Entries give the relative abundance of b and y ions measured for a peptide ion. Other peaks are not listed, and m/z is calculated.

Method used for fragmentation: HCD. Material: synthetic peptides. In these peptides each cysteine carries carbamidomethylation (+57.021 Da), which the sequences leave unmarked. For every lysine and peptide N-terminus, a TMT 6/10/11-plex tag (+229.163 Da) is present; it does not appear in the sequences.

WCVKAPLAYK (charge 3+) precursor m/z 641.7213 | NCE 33
376.276 20 y1+
410.760 8 y5++
416.250 16 b1+
516.807 38 b4++
539.339 24 y2+
552.325 100 b5++
576.280 8 b2+
600.852 6 b6++
610.376 32 y3+
624.908 17 y7++
657.394 33 b7++
674.442 10 y8++
675.349 8 b3+
692.912 27 b8++
723.460 6 y4+
754.457 29 y9++
774.444 10 b9++
820.513 43 y5+
891.550 11 y6+
1032.606 2 b4+
1103.644 4 b5+

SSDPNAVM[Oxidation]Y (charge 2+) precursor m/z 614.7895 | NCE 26
182.081 2 y1+
329.117 60 y2+
428.185 4 y3+
519.261 26 b3+
616.314 3 b4+
710.318 2 y6+
730.357 23 b5+
801.394 75 b6+
900.462 100 b7+
1047.498 4 b8+

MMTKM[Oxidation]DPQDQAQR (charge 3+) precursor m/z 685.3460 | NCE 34
175.119 15 y1+
361.211 7 b1+
475.782 7 b4++
502.273 37 y4+
606.813 89 b6++
776.882 15 b9++
842.411 100 y7+

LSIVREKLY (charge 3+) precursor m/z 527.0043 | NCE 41
182.081 18 y1+
295.165 4 y2+
343.254 34 b1+
399.774 12 b5++
430.286 83 b2+
464.295 5 b6++
469.287 6 y5++
518.821 6 y6++
543.370 100 b3+
575.363 7 y7++
618.879 24 y8++
642.439 37 b4+
652.423 25 y3+
781.466 44 y4+
927.582 23 b6+
1236.751 7 y8+

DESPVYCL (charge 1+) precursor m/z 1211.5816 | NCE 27
292.133 4 y2+
345.197 24 b1+
455.196 9 y3+
474.240 46 b2+
561.272 90 b3+
651.317 32 y5+
658.325 8 b4+
738.349 8 y6+
757.393 100 b5+
920.456 92 b6+
1080.487 45 b7+

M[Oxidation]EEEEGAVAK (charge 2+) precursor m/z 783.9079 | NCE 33
376.276 86 y1+
377.206 29 b1+
447.313 100 y2+
506.248 18 b2+
546.381 36 y3+
617.418 13 y4+
635.291 15 b3+
674.440 67 y5+
764.333 22 b4+
803.482 46 y6+
893.376 18 b5+
932.525 26 y7+
1021.435 20 b7+
1061.568 23 y8+
1120.503 12 b8+
1190.610 25 y9+
1191.540 22 b9+

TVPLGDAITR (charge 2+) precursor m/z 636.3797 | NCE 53
175.119 67 y1+
276.167 13 y2+
331.218 100 b1+
389.251 3 y3+
430.286 63 b2+
460.288 32 y4+
527.339 1 b3+
632.336 2 y6+
640.423 2 b4+
697.445 2 b5+
745.420 1 y7+
812.472 9 b6+
842.473 2 y8+

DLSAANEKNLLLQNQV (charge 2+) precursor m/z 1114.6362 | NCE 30
345.197 86 b1+
360.188 13 y3+
458.281 29 b2+
488.246 10 y4+
545.313 21 b3+
601.330 12 y5+
616.350 19 b4+
644.369 9 b8++
687.387 29 b5+
701.391 42 b9++
757.933 72 b10++
801.430 10 b6+
814.475 100 b11++
871.017 77 b12++
930.473 15 b7+
935.046 55 b13++
992.067 47 b14++
1056.097 38 b15++
1287.731 12 b8+
1298.799 9 y9+
1401.774 8 b9+
1514.858 15 b10+
1627.942 14 b11+
1741.026 14 b12+